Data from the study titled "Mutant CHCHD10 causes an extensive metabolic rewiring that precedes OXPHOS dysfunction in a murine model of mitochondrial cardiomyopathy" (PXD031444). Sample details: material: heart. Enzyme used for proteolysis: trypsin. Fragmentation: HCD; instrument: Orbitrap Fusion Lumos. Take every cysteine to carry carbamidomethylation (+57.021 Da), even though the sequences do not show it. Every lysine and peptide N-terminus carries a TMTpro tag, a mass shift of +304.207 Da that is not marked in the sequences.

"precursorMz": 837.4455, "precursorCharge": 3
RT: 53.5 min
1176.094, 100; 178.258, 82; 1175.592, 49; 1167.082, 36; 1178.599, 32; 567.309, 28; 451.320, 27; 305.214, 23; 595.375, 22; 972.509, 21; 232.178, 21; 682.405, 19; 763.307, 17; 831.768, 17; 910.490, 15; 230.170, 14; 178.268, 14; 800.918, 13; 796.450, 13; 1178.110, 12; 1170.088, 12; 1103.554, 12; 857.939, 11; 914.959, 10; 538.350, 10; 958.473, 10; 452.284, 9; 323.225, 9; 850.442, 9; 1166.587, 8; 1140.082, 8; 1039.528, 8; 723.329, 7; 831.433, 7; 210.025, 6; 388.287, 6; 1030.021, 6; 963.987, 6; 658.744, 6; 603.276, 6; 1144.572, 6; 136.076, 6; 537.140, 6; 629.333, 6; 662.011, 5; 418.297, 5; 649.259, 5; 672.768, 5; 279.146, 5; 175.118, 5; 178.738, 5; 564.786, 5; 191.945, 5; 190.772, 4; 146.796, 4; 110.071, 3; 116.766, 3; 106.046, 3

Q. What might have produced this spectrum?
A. {"FDSGRYNLTLENNSGSK": "99%"}

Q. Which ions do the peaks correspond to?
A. 136.076 is imm(Y), 305.214 is intact tag, 451.320 is y1, 452.284 is b1, 538.350 is y2, 567.309 is b2, 595.375 is y3, 629.333 is b8 2+, 682.405 is y4, 796.450 is y5, 800.918 is b11 2+, 831.433 is parent-H2O 3+, 831.768 is parent-NH3 3+, 850.442 is b5-NH3, 857.939 is b12 2+, 910.490 is y6, 914.959 is b13 2+, 958.473 is b14 2+, 963.987 is y15-NH3 2+, 972.509 is y15 2+, 1030.021 is y16 2+, 1039.528 is y7, 1144.572 is b7

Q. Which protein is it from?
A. Titin (Ttn, A2ASS6), residues 26960 to 26976.